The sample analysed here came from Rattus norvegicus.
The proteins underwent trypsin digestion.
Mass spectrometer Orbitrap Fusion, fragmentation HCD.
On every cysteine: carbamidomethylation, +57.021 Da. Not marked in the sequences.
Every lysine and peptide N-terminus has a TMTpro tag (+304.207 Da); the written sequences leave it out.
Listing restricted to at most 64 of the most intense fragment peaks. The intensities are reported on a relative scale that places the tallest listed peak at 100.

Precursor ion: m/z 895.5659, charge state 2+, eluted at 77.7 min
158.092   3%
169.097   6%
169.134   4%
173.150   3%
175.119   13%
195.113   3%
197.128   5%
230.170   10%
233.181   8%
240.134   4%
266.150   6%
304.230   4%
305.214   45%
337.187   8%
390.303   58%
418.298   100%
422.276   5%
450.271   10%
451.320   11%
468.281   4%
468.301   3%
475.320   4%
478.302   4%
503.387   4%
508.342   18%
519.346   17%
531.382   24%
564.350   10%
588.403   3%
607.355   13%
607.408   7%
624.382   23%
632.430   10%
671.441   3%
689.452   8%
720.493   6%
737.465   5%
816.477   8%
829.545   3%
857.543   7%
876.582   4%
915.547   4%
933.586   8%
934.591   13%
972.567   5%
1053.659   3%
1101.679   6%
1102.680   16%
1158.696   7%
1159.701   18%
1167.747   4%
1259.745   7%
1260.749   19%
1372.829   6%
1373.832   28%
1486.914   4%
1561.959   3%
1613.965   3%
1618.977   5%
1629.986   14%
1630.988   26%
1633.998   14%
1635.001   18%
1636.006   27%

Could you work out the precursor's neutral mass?
Take the m/z, subtract 1.00728, multiply what remains by 2, and you get 1789.117 Da.

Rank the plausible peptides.
IITGPAPVLPPAALR
Match probability: 0.99

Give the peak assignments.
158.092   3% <y1-NH3>
169.097   6% <internal PA>
169.134   4% <internal PV-CO>
173.150   3% <none>
175.119   13% <y1>
195.113   3% <internal PP>
197.128   5% <internal PV>
230.170   10% <none>
233.181   8% <none>
240.134   4% <internal PAA>
266.150   6% <internal PAP>
304.230   4% <none>
305.214   45% <whole tag>
337.187   8% <internal PPAA>
390.303   58% <a1>
418.298   100% <b1>
422.276   5% <none>
450.271   10% <internal PPAAL>
451.320   11% <none>
468.281   4% <none>
468.301   3% <none>
475.320   4% <none>
478.302   4% <internal PAPVL>
503.387   4% <a2>
508.342   18% <none>
519.346   17% <none>
531.382   24% <b2>
564.350   10% <none>
588.403   3% <none>
607.355   13% <y6-NH3>
607.408   7% <none>
624.382   23% <y6>
632.430   10% <b3>
671.441   3% <b4-H2O>
689.452   8% <b4>
720.493   6% <none>
737.465   5% <y7>
816.477   8% <none>
829.545   3% <a6>
857.543   7% <b6>
876.582   4% <none>
915.547   4% <none>
933.586   8% <y9>
934.591   13% <none>
972.567   5% <none>
1053.659   3% <b8>
1101.679   6% <y11>
1102.680   16% <none>
1158.696   7% <y12>
1159.701   18% <none>
1167.747   4% <none>
1259.745   7% <y13>
1260.749   19% <none>
1372.829   6% <y14>
1373.832   28% <none>
1486.914   4% <none>
1561.959   3% <none>
1613.965   3% <none>
1618.977   5% <none>
1629.986   14% <none>
1630.988   26% <none>
1633.998   14% <none>
1635.001   18% <none>
1636.006   27% <none>

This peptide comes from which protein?
KH domain-containing RNA-binding protein QKI (Qki, Q91XU1), residues 228 to 242 (other genes whose proteins hold it: 1).

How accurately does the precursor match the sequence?
Computed m/z 895.5648, giving +1.2 ppm error.

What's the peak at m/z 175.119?
The peak at m/z 175.119 belongs to y1, i.e. the last residue (R), charge 1+.

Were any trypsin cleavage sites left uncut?
No missed cleavages.